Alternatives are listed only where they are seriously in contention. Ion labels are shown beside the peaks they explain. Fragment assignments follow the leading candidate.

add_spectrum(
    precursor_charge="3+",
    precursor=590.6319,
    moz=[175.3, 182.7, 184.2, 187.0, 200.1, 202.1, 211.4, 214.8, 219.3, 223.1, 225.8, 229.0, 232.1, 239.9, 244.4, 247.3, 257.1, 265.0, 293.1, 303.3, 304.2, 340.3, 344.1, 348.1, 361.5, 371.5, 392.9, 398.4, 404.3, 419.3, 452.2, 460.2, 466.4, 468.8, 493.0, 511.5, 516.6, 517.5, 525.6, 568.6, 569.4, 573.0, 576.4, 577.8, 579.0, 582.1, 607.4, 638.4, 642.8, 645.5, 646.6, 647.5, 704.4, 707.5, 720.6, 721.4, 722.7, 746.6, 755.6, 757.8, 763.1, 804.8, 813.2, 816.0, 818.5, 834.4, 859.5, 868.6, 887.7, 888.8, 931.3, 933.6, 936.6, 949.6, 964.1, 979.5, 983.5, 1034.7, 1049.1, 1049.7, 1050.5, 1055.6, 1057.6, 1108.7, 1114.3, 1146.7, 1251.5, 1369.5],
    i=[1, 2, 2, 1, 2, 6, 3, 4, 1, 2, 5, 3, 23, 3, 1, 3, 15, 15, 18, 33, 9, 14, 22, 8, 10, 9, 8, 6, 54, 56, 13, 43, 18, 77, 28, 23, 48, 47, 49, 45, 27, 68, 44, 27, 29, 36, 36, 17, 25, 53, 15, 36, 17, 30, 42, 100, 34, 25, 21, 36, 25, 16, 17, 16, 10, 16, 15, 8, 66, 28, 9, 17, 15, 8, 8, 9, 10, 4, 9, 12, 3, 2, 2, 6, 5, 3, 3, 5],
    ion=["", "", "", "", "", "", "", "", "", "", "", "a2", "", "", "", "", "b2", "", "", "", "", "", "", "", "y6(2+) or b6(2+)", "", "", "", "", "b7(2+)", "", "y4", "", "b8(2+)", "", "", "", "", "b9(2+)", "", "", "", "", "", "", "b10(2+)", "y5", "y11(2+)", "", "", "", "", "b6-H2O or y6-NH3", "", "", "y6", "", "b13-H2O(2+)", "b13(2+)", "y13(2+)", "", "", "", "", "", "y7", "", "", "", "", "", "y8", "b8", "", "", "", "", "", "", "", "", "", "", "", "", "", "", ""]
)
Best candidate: [+26.0157]-DDTHKVDVINFAQNK [more likely than not]
Neutral mass: 1768.874 Da

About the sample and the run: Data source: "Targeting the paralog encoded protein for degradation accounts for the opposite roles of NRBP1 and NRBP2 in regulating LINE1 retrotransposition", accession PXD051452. Sample species: Homo sapiens. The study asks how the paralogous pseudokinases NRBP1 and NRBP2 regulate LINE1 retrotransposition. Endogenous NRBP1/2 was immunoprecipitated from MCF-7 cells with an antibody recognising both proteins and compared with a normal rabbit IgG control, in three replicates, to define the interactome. Protein digestion was performed with trypsin. Fragment masses are of low resolution, good to about 0.5 m/z.